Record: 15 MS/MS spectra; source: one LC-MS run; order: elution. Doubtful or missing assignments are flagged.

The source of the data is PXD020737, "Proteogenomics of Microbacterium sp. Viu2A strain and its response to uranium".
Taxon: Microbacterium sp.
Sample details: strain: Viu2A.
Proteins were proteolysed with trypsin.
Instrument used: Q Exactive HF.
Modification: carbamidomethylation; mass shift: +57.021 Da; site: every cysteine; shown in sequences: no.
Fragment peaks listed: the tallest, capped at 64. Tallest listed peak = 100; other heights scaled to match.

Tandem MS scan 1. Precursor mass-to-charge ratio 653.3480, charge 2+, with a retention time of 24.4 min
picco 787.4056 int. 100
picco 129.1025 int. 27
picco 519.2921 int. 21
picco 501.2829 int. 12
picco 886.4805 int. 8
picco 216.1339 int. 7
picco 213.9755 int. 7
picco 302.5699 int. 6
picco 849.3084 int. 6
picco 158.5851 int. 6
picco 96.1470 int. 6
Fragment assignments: 216.1339 is internal-SK | 501.2829 is b5-H2O+ | 519.2921 is b5+ | 787.4056 is y8+ | 886.4805 is y9+
Match: FGSKVPGSGTNVR [weak, 60%]

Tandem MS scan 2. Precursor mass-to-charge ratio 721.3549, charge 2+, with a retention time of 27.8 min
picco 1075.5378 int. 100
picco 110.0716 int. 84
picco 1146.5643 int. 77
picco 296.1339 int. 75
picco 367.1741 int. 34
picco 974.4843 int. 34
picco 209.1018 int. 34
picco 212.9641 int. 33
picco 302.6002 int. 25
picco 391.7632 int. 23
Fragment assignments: 110.0716 is H immonium | 209.1018 is internal-HA | 296.1339 is b3+ | 367.1741 is b4+ | 974.4843 is y9+ | 1075.5378 is y10+ | 1146.5643 is y11+
Match: TGHATADDGQSILR [weak, 60%]

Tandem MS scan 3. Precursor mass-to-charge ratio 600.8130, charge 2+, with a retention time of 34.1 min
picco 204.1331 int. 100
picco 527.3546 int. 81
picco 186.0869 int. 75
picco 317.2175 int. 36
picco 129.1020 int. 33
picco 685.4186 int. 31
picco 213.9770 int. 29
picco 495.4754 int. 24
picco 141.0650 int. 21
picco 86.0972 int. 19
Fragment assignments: 86.0972 is L/I immonium | 129.1020 is y1-H2O+ | 186.0869 is b2+ | 204.1331 is y2+ | 317.2175 is y3+ | 527.3546 is y5+ | 685.4186 is y7+
Match: ANTNDGTPLIGK [strong, 90%]
Molecular formula: C50H85N15O19 | Error: -2.6 ppm

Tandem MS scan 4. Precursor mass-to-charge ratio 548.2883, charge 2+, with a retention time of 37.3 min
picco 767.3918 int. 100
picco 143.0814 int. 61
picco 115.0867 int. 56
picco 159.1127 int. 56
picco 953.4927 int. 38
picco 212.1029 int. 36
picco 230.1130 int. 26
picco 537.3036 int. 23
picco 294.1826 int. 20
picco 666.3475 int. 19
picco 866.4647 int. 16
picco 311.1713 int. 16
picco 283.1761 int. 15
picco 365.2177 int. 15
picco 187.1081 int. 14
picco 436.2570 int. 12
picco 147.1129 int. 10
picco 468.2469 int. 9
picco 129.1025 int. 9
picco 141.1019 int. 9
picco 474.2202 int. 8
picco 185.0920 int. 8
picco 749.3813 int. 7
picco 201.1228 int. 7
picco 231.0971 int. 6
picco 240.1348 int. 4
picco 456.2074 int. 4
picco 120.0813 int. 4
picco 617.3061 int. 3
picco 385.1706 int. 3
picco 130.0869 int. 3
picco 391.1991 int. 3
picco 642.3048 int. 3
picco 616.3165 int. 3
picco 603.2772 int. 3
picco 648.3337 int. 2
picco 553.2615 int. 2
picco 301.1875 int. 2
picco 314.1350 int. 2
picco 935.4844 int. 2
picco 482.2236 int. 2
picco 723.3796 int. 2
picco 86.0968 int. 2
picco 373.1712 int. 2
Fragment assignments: 86.0968 is L/I immonium | 115.0867 is a2+ | 129.1025 is y1-H2O+ | 130.0869 is y1-NH3+ | 143.0814 is b2+ | 147.1129 is y1+ | 185.0920 is internal-SP | 212.1029 is b3-H2O+ | 230.1130 is b3+ | 468.2469 is y9-H2O++ | 866.4647 is y8+ | 935.4844 is y9-H2O+ | 953.4927 is y9+
Match: AASPALPDEPK [strong, 90%]
Molecular formula: C48H78N12O17 | Error: +1.1 ppm

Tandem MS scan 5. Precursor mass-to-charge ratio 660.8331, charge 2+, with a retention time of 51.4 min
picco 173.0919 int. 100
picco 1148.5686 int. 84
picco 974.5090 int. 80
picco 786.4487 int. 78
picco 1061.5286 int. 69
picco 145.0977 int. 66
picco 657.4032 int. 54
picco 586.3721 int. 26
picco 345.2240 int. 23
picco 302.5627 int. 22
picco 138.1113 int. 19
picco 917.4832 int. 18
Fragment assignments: 145.0977 is a2+ | 173.0919 is b2+ | 345.2240 is y3+ | 586.3721 is y5+ | 657.4032 is y6+ | 786.4487 is y7+ | 917.4832 is y8+ | 974.5090 is y9+ | 1061.5286 is y10+ | 1148.5686 is y11+
Match: TASSGMEALQVAR [very strong, 99%]
Molecular formula: C53H93N17O20S | Error: +1.0 ppm

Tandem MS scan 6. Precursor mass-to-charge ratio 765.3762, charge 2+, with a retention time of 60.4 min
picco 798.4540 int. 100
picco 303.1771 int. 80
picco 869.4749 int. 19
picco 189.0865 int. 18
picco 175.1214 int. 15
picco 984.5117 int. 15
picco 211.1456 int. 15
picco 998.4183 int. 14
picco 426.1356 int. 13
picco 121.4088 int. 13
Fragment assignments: 175.1214 is y1+ | 189.0865 is b2+ | 211.1456 is internal-PL | 303.1771 is y2+ | 798.4540 is y7+ | 869.4749 is y8+ | 984.5117 is y9+
Match: TSLDEDAPLAVDQR [strong, 90%]
Molecular formula: C63H104N18O26 | Error: +0.6 ppm

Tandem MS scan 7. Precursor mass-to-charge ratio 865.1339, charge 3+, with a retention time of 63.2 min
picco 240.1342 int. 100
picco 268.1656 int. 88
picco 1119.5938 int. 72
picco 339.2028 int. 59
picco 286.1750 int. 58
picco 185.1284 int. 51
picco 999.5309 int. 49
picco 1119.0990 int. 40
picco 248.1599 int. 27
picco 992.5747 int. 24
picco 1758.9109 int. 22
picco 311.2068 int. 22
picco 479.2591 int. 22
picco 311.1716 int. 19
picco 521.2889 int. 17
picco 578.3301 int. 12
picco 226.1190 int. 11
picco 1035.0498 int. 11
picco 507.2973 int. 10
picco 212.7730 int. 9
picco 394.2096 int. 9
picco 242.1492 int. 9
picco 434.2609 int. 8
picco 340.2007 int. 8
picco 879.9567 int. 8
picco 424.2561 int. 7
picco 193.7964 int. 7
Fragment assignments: 185.1284 is b2+ | 240.1342 is internal-APA | 248.1599 is y2+ | 268.1656 is b3-H2O+ | 286.1750 is b3+ | 311.1716 is internal-APAA | 339.2028 is b4-H2O+ | 434.2609 is y4+ | 479.2591 is internal-PAAPAA | 507.2973 is b6-H2O+ | 521.2889 is y5+ | 578.3301 is b7-H2O+ | 879.9567 is y17++ | 992.5747 is y10+ | 999.5309 is y20++ | 1035.0498 is y21++ | 1119.0990 is y23++ | 1119.5938 is y23++ M+1 | 1758.9109 is y17+
Match: IATAPAAPAAPEATRPDGTVTLSSVTK [strong, 90%]
Molecular formula: C112H189N31O39 | Error: +1.5 ppm

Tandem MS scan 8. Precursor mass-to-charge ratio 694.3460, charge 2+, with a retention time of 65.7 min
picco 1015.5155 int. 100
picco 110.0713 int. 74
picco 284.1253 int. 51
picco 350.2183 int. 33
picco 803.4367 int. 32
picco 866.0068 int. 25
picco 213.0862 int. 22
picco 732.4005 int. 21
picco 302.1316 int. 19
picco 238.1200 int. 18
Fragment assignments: 213.0862 is b2-H2O+ | 284.1253 is b3-H2O+ | 302.1316 is b3+ | 732.4005 is y6+ | 803.4367 is y7+ | 1015.5155 is y9+
Match: ETAAPDAPAIEFR [strong, 90%]
Molecular formula: C61H94N16O21 | Error: -0.4 ppm

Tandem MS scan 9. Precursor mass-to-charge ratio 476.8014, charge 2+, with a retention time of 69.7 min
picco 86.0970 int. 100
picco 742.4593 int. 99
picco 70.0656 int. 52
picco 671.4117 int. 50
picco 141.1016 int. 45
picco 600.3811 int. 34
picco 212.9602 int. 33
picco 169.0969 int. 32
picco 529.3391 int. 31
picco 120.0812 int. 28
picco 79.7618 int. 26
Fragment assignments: 70.0656 is P immonium | 86.0970 is L/I immonium | 141.1016 is internal-PA-CO | 169.0969 is internal-PA | 529.3391 is y5+ | 600.3811 is y6+ | 671.4117 is y7+ | 742.4593 is y8+
Match: LPAAAAILGR [strong, 90%]
Molecular formula: C43H77N13O11 | Error: +1.8 ppm

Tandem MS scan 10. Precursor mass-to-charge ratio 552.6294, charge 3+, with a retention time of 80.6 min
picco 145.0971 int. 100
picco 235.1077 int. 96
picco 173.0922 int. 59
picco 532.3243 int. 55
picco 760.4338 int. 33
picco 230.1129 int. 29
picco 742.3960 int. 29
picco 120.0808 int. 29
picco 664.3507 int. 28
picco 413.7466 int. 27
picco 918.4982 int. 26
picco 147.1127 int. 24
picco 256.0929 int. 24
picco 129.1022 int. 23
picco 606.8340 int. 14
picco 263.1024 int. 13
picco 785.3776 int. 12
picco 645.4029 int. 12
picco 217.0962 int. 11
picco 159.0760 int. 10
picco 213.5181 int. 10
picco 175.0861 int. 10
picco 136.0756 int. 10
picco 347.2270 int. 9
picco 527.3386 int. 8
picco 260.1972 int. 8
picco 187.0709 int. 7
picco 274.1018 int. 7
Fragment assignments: 145.0971 is a2+ | 159.0760 is internal-SA | 173.0922 is b2+ | 187.0709 is internal-DA | 230.1129 is b3+ | 256.0929 is internal-DSA-H2O | 274.1018 is internal-DSA | 413.7466 is y7++ | 527.3386 is y4+ | 606.8340 is y11++ | 664.3507 is y12++ | 742.3960 is y14++
Match: TAGVDSALDALDRVPR [strong, 90%]
Molecular formula: C69H118N22O25 | Error: +1.5 ppm

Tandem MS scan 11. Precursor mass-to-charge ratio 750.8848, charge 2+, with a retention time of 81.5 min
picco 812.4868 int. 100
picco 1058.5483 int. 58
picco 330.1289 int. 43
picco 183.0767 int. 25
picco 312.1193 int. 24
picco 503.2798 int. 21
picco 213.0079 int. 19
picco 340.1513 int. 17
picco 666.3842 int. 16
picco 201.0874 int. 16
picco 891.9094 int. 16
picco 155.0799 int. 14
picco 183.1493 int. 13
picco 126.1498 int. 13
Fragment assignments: 183.0767 is b2-H2O+ | 201.0874 is b2+ | 312.1193 is b3-H2O+ | 330.1289 is b3+ | 503.2798 is y4+ | 666.3842 is internal-PIVEQV | 812.4868 is y7+ | 1058.5483 is y9+
Match: EAEIDMPIVEQVK [strong, 90%]
Molecular formula: C65H109N15O23S | Error: +0.6 ppm

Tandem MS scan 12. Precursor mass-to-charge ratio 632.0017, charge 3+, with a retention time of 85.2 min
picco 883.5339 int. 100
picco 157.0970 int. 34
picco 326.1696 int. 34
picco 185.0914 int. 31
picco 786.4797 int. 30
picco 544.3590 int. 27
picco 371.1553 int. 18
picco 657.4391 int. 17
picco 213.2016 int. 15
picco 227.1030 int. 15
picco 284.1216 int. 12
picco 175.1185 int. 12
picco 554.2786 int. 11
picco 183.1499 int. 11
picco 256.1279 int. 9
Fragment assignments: 157.0970 is a2+ | 175.1185 is y1+ | 185.0914 is b2+ | 227.1030 is internal-PE | 256.1279 is b3+ | 284.1216 is internal-PAD | 326.1696 is internal-PLD | 371.1553 is b4+ | 544.3590 is y4+ | 554.2786 is internal-PLDLD | 657.4391 is y5+ | 786.4797 is y6+ | 883.5339 is y7+
Match: SPADSPLDLDPELLQKR [very strong, 99%]
Molecular formula: C82H136N22O29 | Error: -0.6 ppm

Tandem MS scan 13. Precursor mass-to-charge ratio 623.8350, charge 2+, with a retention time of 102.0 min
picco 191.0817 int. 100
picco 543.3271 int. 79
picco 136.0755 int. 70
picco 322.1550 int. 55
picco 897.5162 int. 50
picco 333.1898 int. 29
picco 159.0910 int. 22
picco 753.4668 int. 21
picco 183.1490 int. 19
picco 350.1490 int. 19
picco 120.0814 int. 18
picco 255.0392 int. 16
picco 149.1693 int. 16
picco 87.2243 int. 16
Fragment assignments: 136.0755 is Y immonium | 159.0910 is W immonium | 322.1550 is a2+ | 333.1898 is y2+ | 350.1490 is b2+ | 543.3271 is y4+ | 753.4668 is y6+ | 897.5162 is y8+
Match: YWGSPIPIWK [strong, 90%]
Molecular formula: C64H87N13O13 | Error: +0.7 ppm

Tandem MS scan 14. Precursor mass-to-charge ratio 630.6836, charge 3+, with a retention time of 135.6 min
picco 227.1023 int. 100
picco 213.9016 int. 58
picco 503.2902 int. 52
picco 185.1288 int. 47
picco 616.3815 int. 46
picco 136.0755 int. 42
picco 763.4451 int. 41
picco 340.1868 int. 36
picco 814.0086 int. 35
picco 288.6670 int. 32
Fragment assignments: 136.0755 is Y immonium | 185.1288 is b2+ | 227.1023 is internal-PE | 340.1868 is internal-LPE | 503.2902 is y4+ | 616.3815 is y5+ | 763.4451 is y6+
Match: LALPELPTEYFIQSLR [strong, 90%]
Molecular formula: C89H140N20O25 | Error: -0.5 ppm

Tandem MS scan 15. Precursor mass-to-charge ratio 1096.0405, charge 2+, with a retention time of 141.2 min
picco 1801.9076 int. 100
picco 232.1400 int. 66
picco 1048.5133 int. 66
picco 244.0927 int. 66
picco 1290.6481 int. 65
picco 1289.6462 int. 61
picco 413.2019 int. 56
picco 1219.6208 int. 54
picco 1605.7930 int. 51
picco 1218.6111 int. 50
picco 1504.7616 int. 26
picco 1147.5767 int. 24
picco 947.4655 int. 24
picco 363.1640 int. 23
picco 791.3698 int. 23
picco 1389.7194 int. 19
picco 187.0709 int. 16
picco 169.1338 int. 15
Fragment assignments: 187.0709 is b2+ | 232.1400 is y2+ | 244.0927 is b3+ | 413.2019 is internal-PVTD | 791.3698 is y7+ | 947.4655 is y9+ | 1048.5133 is y10+ | 1147.5767 is y11+ | 1218.6111 is y12+ | 1219.6208 is y12+ M+1 | 1289.6462 is y13+ | 1290.6481 is y13+ M+1
Match: DAGFPVTDVAAVTGVAEMLDGR [strong, 90%]
Molecular formula: C94H151N25O33S | Error: +1.7 ppm